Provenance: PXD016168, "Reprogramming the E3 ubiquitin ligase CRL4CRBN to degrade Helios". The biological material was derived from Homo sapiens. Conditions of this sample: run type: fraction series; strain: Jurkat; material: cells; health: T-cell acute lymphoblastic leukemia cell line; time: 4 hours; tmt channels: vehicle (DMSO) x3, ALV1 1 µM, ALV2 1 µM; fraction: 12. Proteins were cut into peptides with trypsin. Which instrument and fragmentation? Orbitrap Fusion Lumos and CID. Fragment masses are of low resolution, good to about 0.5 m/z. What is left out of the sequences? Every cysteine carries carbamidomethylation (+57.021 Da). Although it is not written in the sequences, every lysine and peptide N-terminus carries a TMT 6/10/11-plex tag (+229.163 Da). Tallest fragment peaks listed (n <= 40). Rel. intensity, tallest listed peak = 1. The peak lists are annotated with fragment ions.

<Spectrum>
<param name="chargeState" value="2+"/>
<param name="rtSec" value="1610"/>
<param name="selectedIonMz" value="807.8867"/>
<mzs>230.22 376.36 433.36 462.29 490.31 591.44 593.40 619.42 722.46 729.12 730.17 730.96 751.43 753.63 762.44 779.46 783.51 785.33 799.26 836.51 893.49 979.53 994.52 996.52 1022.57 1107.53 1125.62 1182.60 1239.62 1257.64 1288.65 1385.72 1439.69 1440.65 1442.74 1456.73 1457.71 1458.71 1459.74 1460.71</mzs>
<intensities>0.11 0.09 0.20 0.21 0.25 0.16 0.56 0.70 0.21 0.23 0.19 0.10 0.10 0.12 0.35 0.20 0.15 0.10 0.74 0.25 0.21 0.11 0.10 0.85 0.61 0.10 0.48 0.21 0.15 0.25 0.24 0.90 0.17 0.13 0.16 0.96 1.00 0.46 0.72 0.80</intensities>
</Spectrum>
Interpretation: unknown
Measured neutral mass: 1613.759 Da